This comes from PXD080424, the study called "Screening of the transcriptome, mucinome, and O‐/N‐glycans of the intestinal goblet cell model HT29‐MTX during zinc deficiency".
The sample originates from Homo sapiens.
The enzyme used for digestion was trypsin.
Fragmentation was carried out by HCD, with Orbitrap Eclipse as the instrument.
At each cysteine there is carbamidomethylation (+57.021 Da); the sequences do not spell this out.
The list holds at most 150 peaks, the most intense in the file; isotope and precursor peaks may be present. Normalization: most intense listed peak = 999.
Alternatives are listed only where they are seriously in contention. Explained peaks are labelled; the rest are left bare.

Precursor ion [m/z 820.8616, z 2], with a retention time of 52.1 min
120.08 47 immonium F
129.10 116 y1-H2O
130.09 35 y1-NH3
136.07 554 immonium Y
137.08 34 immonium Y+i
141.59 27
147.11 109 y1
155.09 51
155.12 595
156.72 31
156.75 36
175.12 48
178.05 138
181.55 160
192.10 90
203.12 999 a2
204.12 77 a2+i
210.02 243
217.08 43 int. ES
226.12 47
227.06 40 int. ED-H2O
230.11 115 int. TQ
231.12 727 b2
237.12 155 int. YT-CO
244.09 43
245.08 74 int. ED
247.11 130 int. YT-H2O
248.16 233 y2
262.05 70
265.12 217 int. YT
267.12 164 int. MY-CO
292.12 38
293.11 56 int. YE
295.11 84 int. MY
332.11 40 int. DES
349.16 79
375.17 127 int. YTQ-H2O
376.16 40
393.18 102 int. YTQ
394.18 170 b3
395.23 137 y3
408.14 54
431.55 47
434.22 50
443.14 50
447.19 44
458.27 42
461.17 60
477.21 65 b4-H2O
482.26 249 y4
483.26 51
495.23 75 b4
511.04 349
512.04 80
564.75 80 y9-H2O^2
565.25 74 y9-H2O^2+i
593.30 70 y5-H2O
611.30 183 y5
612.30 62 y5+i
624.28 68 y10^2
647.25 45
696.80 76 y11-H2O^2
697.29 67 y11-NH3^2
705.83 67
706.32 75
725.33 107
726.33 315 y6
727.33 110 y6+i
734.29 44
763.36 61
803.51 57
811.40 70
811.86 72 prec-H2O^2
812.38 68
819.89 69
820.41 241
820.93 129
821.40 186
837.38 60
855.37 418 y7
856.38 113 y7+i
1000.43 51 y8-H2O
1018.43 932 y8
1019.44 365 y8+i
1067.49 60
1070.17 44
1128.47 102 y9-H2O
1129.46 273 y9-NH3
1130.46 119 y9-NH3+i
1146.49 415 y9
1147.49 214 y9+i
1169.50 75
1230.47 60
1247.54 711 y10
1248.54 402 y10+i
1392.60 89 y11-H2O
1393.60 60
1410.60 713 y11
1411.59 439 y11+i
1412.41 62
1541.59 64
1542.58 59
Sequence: VMYTQYEDESFTK
ID confidence: 99%
Modifications: none; Molecular formula: C73H105N15O26S; Theoretical neutral mass: 1639.7076 Da; Precursor mass error: +0.6 ppm; Share of listed intensity explained: 73%; Cleavages seen: 11 of 12; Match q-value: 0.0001; Source protein: Coagulation factor V (F5, P12259); Location: 394-406; Taxon: Homo sapiens; Precursor neutral mass: 1639.709 Da; Order not fixed by the main ion series: V1-M2